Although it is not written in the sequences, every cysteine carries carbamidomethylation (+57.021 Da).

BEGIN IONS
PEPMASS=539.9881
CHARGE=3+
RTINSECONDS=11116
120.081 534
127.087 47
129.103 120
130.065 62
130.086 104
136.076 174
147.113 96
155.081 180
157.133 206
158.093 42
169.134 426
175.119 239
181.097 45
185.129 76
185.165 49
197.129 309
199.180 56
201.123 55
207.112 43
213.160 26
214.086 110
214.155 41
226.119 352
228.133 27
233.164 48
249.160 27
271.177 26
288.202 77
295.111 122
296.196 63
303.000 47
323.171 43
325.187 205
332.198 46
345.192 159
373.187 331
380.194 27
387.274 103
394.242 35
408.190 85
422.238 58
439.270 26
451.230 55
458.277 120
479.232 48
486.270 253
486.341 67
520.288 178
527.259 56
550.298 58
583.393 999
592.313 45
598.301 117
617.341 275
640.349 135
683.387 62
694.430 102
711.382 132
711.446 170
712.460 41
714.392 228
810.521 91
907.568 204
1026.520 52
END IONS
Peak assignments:
- 175.119: y1+
- 288.202: y2+
- 387.274: y3+
- 486.341: y4+
- 583.393: y5+
- 711.446: y6+
- 810.521: y7+
- 907.568: y8+
- 155.081: b2+
- 226.119: b3+
- 373.187: b4+
- 486.270: b5+
- 640.349: b7+
- 711.382: b8+
- 158.093: y1-NH3+
- 271.177: y2-NH3+
- 694.430: y6-NH3+
- 127.087: a2+
- 345.192: a4+
- 458.277: a5+
- 683.387: a8+
- 169.134: int PV-CO
- 185.165: int VL-CO
- 197.129: int PV
- 213.160: int VL
- 228.133: int VQ
- 296.196: int PVV
- 323.171: int PGAP
- 325.187: int PVQ
- 422.238: int PVQP
- 550.298: int PGAPVQ
- 120.081: Imm-F
Possible identities: {"PGAFIPGAPVQPVVLR": "99%"}
Modified residues: none; Molecular formula: C77H124N20O18; Monoisotopic mass: 1616.9402 Da; Precursor mass error: +1.4 ppm; Share of listed intensity explained: 67%; Bond coverage: 13 of 15; Species: Homo sapiens; Observed mass: 1616.942 Da; Order taken from the database: P1-G2, P6-G7
Likely also present: AIFM(ox)IPTNPPPTFR, charge 3, m/z 539.95; its peaks: b2+ 185.129, b3+ 332.198, b4+ 479.232, y4+ 520.288, b5+ 592.313, y5+ 617.341, y6+ 714.392

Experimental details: Origin (species): Homo sapiens. The proteins underwent trypsin digestion. Fragmentation used: HCD.